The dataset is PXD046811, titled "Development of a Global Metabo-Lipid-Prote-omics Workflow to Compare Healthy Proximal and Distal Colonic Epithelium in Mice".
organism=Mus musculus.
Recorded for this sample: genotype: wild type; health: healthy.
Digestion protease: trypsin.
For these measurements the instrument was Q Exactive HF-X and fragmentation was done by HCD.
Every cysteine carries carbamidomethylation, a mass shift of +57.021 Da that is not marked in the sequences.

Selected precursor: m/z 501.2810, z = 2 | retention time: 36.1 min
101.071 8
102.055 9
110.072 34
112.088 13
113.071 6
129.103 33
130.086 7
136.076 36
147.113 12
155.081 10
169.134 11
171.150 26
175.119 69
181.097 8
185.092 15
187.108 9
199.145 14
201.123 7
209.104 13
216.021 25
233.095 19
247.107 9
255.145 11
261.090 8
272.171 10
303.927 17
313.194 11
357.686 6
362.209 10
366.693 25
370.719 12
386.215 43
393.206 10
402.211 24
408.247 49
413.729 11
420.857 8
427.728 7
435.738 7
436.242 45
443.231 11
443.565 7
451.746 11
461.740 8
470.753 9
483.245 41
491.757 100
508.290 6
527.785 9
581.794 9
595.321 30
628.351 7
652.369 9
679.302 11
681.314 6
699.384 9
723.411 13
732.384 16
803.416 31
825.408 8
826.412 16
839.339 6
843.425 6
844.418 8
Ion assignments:
- y1, 175.119
- y4, 508.290
- y5, 595.321
- y6, 732.384
- y6++, 366.693
- y7, 803.416
- y7++, 402.211
- y8++, 451.746
- b2, 199.145
- y6-H2O++, 357.686
- y7-H2O++, 393.206
- y8-NH3++, 443.231
- a2, 171.150
- immonium H, 110.072
- immonium R-NH3, 112.088
Call: VVAHSSVFR [0.99]
PTMs: none
Calculated monoisotopic mass: 1000.5454 Da
Precursor error: +2.0 ppm
Matched intensity: 30%
Bond coverage: 6 of 8
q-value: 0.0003
Protein: Alpha-N-acetylgalactosaminide alpha-2,6-sialyltransferase 6 (St6galnac6, Q9JM95)
Observed mass: 1000.547 Da